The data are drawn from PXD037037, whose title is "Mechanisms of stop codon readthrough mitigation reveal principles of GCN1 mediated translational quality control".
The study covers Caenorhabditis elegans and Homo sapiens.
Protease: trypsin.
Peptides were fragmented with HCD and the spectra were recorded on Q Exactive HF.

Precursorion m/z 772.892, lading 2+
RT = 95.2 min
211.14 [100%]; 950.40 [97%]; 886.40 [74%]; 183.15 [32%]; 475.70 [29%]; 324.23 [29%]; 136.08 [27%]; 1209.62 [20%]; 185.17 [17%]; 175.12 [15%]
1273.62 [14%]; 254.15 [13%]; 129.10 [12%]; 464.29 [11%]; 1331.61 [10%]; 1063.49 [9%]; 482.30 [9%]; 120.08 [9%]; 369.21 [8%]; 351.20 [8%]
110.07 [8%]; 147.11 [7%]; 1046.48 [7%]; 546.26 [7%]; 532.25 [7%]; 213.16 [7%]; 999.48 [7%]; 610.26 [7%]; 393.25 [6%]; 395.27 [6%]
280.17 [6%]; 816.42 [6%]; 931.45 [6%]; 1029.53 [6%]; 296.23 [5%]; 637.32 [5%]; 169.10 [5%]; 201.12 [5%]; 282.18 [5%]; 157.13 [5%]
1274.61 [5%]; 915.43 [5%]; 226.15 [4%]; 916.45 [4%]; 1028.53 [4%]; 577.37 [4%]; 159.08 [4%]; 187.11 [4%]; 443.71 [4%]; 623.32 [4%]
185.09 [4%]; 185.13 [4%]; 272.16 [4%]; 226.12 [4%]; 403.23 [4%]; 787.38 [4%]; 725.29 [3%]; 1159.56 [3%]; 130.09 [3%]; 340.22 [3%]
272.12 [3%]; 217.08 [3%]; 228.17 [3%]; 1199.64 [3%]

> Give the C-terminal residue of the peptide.
Arginine (R).

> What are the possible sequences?
ASIPLIPQDM(+15.99)SGGSR
Match confidence: 99%

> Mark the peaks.
175.12  y(1)
610.26  y(6)
725.29  y(7)
950.40  y(9)
475.70  y(9)++
1063.49  y(10)
532.25  y(10)++
1273.62  y(12)
637.32  y(12)++
159.08  b(2)
272.16  b(3)
369.21  b(4)
482.30  b(5)
546.26  y(6)-CH4SO
886.40  y(9)-CH4SO
443.71  y(9)-CH4SO++
999.48  y(10)-CH4SO
1209.62  y(12)-CH4SO
254.15  b(3)-H2O
351.20  b(4)-H2O
464.29  b(5)-H2O
577.37  b(6)-H2O
324.23  internal IPL

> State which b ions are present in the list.
b2, b3, b4 and b5.